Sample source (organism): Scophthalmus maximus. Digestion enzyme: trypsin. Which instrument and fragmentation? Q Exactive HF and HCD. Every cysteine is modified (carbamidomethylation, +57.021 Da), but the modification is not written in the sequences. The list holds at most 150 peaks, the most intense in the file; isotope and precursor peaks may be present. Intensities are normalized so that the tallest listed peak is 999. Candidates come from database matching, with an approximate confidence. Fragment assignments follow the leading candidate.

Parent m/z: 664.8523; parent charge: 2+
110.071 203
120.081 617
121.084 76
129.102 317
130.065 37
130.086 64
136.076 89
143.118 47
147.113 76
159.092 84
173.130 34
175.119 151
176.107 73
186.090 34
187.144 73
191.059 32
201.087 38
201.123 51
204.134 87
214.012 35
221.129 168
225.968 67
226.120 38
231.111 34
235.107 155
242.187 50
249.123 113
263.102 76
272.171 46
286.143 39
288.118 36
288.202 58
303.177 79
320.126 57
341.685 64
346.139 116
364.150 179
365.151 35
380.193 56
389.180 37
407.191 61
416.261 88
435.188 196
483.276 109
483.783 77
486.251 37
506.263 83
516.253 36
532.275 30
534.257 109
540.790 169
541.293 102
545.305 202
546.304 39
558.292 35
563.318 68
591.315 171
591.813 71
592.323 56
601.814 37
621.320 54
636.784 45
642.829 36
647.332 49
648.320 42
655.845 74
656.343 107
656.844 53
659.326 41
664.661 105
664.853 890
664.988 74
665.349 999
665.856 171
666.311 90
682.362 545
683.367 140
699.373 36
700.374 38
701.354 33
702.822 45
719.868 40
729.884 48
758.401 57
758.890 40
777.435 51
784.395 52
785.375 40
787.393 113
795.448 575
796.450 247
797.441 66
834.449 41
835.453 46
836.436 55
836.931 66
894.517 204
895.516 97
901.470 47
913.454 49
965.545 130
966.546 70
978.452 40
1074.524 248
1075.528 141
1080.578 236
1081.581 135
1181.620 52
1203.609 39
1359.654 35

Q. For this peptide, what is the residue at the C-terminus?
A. Arginine, R.

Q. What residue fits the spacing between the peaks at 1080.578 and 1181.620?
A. Gap: 101.042 | Match: threonine (T) | Residue mass: 101.048

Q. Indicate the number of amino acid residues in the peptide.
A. Its length is 11 residues.

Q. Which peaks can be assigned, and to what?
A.
mz,ion
110.071,imm. H
120.081,imm. F
121.084,imm. F isotope
175.119,y(1)
221.129,a(2)
231.111,b(2)-H2O
249.123,b(2)
288.118,internal-TDA
303.177,y(2)
341.685,y(5)++
346.139,b(3)-H2O
364.150,b(3)
365.151,b(3) isotope
380.193,internal-LHE
407.191,a(4)
416.261,y(3)
435.188,b(4)
483.276,y(8)++
483.783,y(8)++ isotope
506.263,a(5)
516.253,b(5)-H2O
532.275,y(9)-NH3++
534.257,b(5)
540.790,y(9)++
541.293,y(9)++ isotope
545.305,y(4)
546.304,y(4) isotope
591.315,y(10)++
591.813,y(10)++ isotope
647.332,b(6)
655.845,precursor-H2O++
656.343,precursor-NH3++
656.844,precursor-NH3++ isotope
664.853,precursor++
665.349,precursor++ isotope
665.856,precursor++ 2nd isotope
682.362,y(5)
683.367,y(5) isotope
777.435,y(6)-H2O
784.395,b(7)
795.448,y(6)
796.450,y(6) isotope
894.517,y(7)
895.516,y(7) isotope
965.545,y(8)
966.546,y(8) isotope
1080.578,y(9)
1081.581,y(9) isotope
1181.620,y(10)

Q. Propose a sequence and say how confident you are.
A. FTDAVLHEIQR [0.99]